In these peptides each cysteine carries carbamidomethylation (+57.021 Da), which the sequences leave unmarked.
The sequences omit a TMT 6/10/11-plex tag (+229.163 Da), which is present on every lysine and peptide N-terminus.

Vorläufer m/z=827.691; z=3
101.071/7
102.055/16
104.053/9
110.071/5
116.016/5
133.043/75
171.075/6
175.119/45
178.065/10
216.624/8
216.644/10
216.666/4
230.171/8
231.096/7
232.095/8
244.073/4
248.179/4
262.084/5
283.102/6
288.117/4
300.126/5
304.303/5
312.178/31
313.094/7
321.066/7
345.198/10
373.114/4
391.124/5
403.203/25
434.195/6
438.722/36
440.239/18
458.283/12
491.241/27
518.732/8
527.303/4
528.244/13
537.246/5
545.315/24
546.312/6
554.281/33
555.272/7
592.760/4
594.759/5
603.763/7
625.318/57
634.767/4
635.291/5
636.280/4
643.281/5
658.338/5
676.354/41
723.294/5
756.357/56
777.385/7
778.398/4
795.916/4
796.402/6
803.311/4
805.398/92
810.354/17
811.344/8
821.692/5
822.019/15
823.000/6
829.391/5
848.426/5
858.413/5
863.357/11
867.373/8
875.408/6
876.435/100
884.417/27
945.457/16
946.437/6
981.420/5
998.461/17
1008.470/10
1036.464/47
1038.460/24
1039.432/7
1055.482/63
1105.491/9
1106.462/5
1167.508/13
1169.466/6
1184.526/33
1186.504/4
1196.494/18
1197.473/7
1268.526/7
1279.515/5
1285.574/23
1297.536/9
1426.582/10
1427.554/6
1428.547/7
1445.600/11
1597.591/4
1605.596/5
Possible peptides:
  DISMEACCTEGNQMANQHR [confident, 99%]
Mods: only the fixed ones; Elemental formula: C93[13C]4H158N31[15N]O36S4; Matched intensity: 70%; Bonds covered: 18 of 18; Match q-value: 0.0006; Organism: Rattus norvegicus; Measured neutral mass: 2480.051 Da; Peptide ends: one end was not made by the enzyme
Peak annotations: y1 (175.119), y2 (312.178), y3 (440.239), y4 (554.281), y5 (625.318), y6 (756.357), y7 (884.417), y8 (998.461), y9 (1055.482), y9^2+ (528.244), y10 (1184.526), y10^2+ (592.760), y11 (1285.574), y12 (1445.600), b1 (345.198), b2 (458.283), b3 (545.315), b4 (676.354), b5 (805.398), b6 (876.435), b7 (1036.464), b8 (1196.494), b9 (1297.536), b10 (1426.582), y7-17^2+ (434.195), y9-17 (1038.460), y10-17 (1167.508), b3-18 (527.303), b4-18 (658.338), a7 (1008.470), p-18^3+ (821.692), p-17^3+ (822.019), TE internal (231.096), CT-18 internal (244.073), CT internal (262.084), TEG internal (288.117), CC internal (321.066), Imm-Q (101.071), Imm-E (102.055), Imm-M (104.053), Imm-H (110.071), Imm-C(cam) (133.043), intact tag (230.171)

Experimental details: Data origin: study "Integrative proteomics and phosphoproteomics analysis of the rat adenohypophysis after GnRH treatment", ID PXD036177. Taxon: Rattus norvegicus. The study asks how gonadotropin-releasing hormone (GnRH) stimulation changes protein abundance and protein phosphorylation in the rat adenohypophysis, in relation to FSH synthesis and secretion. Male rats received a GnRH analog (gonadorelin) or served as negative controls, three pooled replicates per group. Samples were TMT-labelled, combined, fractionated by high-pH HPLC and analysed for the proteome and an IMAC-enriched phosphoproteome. Recorded for this sample: material: adenohypophysis; multiplexed conditions: negative control and GnRH (gonadorelin) treated. Proteolysis: trypsin. Instrument used: Q Exactive HF. Fragmentation used: HCD.